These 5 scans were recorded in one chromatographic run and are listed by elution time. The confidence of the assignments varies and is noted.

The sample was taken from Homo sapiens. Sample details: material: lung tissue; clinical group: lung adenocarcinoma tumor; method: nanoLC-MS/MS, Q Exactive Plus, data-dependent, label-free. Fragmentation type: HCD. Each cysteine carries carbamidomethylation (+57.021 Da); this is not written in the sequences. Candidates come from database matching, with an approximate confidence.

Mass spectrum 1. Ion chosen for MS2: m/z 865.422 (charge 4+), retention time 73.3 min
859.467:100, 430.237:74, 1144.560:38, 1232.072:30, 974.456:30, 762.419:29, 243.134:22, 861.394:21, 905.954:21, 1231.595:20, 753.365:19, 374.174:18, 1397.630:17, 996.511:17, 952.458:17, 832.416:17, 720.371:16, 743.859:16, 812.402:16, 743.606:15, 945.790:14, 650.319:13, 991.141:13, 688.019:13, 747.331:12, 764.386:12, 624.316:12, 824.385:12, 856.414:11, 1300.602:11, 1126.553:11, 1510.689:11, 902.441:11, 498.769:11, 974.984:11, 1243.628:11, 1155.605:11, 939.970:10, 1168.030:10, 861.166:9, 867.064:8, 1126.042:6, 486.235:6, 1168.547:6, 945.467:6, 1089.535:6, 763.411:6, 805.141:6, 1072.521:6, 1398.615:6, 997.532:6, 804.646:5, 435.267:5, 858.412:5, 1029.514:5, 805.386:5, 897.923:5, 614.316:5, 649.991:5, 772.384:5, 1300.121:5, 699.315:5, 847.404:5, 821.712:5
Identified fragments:
ion	m/z
y3 +FIR	435.27
y6 +PTE	762.42
y7 +P	859.47
y7 2+	430.24
y8 +H	996.51
y8 2+	498.77
y12 2+	720.37
y14 2+ +HS	832.42
y15 2+ +F	905.95
y16 3+ +H	649.99
y23 3+	902.44
y24 3+ +E	945.47
y25 3+ +H	991.14
y27 3+ +MI	1072.52
b2 +LE	243.13
b3 +M	374.17
b5 +IH	624.32
b6 +E	753.37
b7 +A	824.39
b8 +Q	952.46
b12	1397.63
b12 2+	699.32
b13 +I	1510.69
b15 2+ +HF	897.92
b21 2+	1231.60
b22 2+ +H	1300.12
b22 3+	867.06
b13-NH3 2+	747.33
y16 3+ M+1	650.32
Peptide call: LEMIHEAQQAMDIHFHSPAFQHPPTEFIR at M+1
Conf.: good, 90%
Order not shown by the fragments: L1-E2, Q9-D12, H16-S17, P18-Q21, P24-E26, F27-R29

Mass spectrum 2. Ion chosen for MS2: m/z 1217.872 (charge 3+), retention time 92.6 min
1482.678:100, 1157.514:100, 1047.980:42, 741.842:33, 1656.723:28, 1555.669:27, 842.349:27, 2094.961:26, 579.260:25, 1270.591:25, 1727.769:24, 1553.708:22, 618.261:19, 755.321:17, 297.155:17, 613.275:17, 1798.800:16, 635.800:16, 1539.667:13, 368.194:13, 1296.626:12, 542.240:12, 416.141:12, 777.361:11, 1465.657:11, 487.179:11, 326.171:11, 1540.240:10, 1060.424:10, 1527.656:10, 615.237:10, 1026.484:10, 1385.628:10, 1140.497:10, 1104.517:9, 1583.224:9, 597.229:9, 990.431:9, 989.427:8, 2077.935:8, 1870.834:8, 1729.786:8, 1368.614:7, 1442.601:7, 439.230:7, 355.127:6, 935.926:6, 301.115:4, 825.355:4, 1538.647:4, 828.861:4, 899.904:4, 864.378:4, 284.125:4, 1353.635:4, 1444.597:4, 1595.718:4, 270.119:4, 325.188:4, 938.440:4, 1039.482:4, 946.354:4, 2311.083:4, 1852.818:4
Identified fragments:
ion	m/z
y2 +HN	270.12
y6	618.26
y7 +H	755.32
y8 +S	842.35
y9 +F	989.43
y11 +PA	1157.51
y11 2+	579.26
y12 +L	1270.59
y12 2+	635.80
y13 +D	1385.63
y14 +P	1482.68
y14 2+	741.84
y15 +A	1553.71
y15 2+	777.36
y26 2+	1353.64
b9	946.35
y11-NH3	1140.50
y13-NH3	1368.61
y14-NH3	1465.66
y30-H2O 2+	1595.72
b4-H2O	355.13
int APD	284.13
int PQA	297.16
int NPL	325.19
int PDL	326.17
int PQAA	368.19
int PQAAA	439.23
y9 M+1	990.43
Peptide call: Q[Deamidated]DAGACEVNPLACLPQAAACAPDLPAFSHGGFSHN
Conf.: tentative, 55%
Alternatives: QDAGACEVN[Deamidated]PLACLPQAAACAPDLPAFSHGGFSHN [speculative, 30%]

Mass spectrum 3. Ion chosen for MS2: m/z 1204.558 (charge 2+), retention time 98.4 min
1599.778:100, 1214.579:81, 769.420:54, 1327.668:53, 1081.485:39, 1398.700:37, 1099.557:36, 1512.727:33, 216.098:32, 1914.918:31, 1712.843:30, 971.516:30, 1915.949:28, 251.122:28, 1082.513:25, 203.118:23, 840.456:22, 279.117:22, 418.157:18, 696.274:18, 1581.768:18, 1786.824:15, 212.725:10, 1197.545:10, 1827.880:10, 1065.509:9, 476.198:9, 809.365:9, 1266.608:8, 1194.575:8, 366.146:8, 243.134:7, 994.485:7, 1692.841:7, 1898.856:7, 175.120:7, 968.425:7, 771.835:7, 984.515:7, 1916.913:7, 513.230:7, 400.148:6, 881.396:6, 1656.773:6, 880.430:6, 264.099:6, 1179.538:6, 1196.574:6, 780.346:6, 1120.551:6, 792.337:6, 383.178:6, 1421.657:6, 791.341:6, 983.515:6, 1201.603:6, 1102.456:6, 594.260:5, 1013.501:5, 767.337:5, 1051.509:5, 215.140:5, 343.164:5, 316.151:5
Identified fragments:
ion	m/z
y7	769.42
y8 +A	840.46
y10 +QM	1099.56
y11 +D	1214.58
y12 +I	1327.67
y13 +A	1398.70
y14 +N	1512.73
y15 +S	1599.78
y16 +I	1712.84
y17 +D	1827.88
y18 +S	1914.92
y20 2+ +SQ	1065.51
b2 +FM	279.12
b3 +S	366.15
b6 +QSD	696.27
y2-H2O	215.14
y10-NH3	1082.51
y11-H2O	1196.57
y11-NH3	1197.55
y15-H2O	1581.77
b4-H2O	476.20
b7-H2O	791.34
a2	251.12
int SQ	216.10
int SDI	316.15
int SQSD	418.16
b7-H2O M+1	792.34
Peptide call: FMSQSDISNAIDQMAHIGQTTL
Conf.: firm, 99%
Order not shown by the fragments: F1-M2, Q13-M14, H16-L22

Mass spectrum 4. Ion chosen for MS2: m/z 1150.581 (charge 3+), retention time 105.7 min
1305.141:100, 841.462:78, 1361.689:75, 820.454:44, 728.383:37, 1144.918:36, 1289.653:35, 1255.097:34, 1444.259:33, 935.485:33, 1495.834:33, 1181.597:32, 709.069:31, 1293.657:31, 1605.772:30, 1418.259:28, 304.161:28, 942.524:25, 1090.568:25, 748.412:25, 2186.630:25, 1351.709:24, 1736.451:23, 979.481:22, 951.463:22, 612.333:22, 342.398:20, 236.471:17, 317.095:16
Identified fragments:
ion	m/z
y20 2+	1305.14
y21 2+ +L	1361.69
precursor-NH3 3+	1144.92
Peptide call: [Carbamyl]-KWKEILKFPHISQCEDLRRTIDRDYC
Conf.: tentative, 60%
Alternatives: something unlisted [tentative, 40%]

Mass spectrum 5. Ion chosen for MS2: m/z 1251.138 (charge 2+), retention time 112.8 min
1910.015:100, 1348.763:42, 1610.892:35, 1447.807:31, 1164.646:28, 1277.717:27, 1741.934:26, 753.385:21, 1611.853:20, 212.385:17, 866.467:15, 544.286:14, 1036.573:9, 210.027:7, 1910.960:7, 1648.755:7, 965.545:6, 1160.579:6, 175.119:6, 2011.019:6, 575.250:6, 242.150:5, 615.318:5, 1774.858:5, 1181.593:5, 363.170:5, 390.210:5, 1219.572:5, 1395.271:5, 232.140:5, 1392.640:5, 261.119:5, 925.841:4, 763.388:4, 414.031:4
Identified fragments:
ion	m/z
y1 +R	175.12
y2 +G	232.14
y4 +AS	390.21
y7 +SLY	753.39
y8 +L	866.47
y9 +V	965.55
y10 +A	1036.57
y11 +Q	1164.65
y12 +I	1277.72
y13 +A	1348.76
y14 +V	1447.81
y15 +Y	1610.89
y16 +M	1741.93
y18 +PA	1910.02
int IQ	242.15
Peptide call: ETFN[Deamidated]VPAMYVAIQAVLSLYASGR
Conf.: good, 95%
Order not shown by the fragments: E1-V5, P6-A7, S17-Y19, A20-S21